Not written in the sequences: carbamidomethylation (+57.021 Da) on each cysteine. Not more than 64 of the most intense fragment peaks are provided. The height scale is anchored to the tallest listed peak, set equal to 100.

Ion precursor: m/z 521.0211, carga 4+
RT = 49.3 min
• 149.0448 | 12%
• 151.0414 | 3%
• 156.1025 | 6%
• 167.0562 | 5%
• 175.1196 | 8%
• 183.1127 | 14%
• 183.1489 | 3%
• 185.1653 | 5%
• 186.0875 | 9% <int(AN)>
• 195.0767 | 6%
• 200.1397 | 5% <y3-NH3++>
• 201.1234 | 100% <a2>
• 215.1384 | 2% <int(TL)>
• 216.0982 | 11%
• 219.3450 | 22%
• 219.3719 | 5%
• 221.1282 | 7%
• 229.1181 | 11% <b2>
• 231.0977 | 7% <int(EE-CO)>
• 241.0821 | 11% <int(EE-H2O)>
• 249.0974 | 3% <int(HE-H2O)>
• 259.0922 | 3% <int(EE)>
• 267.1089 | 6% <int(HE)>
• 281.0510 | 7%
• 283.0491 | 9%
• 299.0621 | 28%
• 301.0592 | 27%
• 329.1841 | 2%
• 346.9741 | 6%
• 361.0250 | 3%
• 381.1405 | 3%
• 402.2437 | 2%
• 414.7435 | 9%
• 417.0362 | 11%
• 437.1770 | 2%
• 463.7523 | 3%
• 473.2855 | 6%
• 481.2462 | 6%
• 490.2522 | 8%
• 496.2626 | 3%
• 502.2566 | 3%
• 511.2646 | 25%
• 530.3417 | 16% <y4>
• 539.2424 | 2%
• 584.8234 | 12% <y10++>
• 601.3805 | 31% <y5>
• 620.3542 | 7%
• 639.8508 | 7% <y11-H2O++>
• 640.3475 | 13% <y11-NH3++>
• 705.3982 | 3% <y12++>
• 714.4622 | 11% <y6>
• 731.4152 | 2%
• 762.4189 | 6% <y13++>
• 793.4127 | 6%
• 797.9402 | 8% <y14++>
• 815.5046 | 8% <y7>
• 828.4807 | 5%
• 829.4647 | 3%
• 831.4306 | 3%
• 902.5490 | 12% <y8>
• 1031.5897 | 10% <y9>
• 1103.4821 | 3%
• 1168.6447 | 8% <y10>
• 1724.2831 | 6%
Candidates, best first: {"DLEEANIQHESTLANLRK": "confident"}
PTMs: none
Chemical formula: C87H145N27O32
Monoisotopic mass: 2080.0549 Da
Backbone bonds with an ion: 11 of 17
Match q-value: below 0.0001
Measured neutral mass: 2080.055 Da

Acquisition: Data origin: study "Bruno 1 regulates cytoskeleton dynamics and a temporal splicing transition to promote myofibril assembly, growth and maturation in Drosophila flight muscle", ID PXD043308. Source species: Drosophila melanogaster. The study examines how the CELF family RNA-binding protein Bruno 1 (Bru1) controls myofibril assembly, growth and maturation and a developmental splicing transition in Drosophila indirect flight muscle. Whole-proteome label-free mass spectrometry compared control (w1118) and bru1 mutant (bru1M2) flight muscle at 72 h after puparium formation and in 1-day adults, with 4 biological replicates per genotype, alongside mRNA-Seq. Sample conditions: material: flight muscle. The proteins were cleaved with trypsin. Instrument: Q Exactive HF, HCD.